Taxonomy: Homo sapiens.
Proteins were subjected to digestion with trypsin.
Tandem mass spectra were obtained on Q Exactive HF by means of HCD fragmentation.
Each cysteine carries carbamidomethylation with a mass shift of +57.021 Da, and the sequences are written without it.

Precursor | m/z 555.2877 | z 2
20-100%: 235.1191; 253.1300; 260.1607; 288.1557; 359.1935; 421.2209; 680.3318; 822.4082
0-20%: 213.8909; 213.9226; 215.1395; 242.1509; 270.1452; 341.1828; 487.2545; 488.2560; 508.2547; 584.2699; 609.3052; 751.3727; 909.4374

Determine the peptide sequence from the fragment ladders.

Taking the precursor at m/z 555.2877 with its charge of 2+, we get a neutral mass of 1108.561 Da.

For the y series, read from the C-terminus and start from water plus a proton (19.018):
y2 253.1300: +234.1122 = a gap, perhaps A + Y, or F + S, or H + P
y4 421.2209: +168.0909 = a gap, perhaps A + P
y5 508.2547: +87.0338 = S
y6 609.3052: +101.0505 = T
y7 680.3318: +71.0266 = A
y8 751.3727: +71.0409 = A
y9 822.4082: +71.0355 = A
y10 909.4374: +87.0292 = S
Step from the last y ion to MH+: 200.13 = a gap, perhaps L/I + S, or T + V

The b ladder begins at 1.007 (a proton) and is read from the N-terminus:
b2 288.1557: +287.1484 = a gap, perhaps M + R
b3 359.1935: +71.0378 = A

Reading, N- to C-terminus: <gap 200.13>SAAATS<gap 168.0909><gap 234.1122> (unresolved stretches are given as masses).

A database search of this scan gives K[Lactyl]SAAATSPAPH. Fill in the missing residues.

K[Lactyl] weighs 200.116, for the gap of 200.13.
PA weighs 168.090, for the gap of 168.0909.
PH weighs 234.112, for the gap of 234.1122.
Peptide mass: 1108.551 Da (calculated).

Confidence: probable, 90%
Matched peaks: 253.13 [y2], 421.22 [y4], 508.25 [y5], 609.31 [y6], 680.33 [y7], 751.37 [y8], 822.41 [y9], 909.44 [y10], 288.16 [b2], 359.19 [b3], 235.12 [y2-H2O], 270.15 [b2-H2O], 341.18 [b3-H2O], 260.16 [a2]